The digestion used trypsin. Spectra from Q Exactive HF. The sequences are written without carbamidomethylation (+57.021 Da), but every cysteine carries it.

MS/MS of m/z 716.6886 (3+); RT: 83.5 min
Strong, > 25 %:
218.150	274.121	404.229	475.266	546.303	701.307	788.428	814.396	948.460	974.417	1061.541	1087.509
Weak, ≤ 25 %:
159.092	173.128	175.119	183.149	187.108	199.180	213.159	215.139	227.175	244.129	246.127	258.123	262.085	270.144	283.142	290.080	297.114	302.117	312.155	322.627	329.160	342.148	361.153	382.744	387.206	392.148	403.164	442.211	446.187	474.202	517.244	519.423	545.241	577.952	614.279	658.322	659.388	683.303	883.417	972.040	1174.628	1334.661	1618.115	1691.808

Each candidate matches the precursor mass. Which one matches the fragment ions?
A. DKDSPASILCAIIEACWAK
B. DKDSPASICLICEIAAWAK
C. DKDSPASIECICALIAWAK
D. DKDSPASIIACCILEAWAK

B, that is, DKDSPASICLICEIAAWAK. Matches among the b and y ions: 10 for A, 17 for B, 9 for C and 9 for D.

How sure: secure, 99%
Annotation: 218.150 y2+, 404.229 y3+, 475.266 y4+, 546.303 y5+, 659.388 y6+, 788.428 y7+, 948.460 y8+, 1061.541 y9+, 1174.628 y10+, 1334.661 y11+, 244.129 b2+, 446.187 b4+, 614.279 b6+, 701.307 b7+, 814.396 b8+, 974.417 b9+, 1087.509 b10+, 387.206 y3-NH3+, 683.303 b7-H2O+, 199.180 int. LI-CO, 227.175 int. LI, 246.127 int. IC-CO, 258.123 int. AW, 262.085 int. CE-CO, 274.121 int. IC, 290.080 int. CE, 329.160 int. AAW, 361.153 int. SIC, 403.164 int. ICE, 474.202 int. CEIA, 159.092 immonium W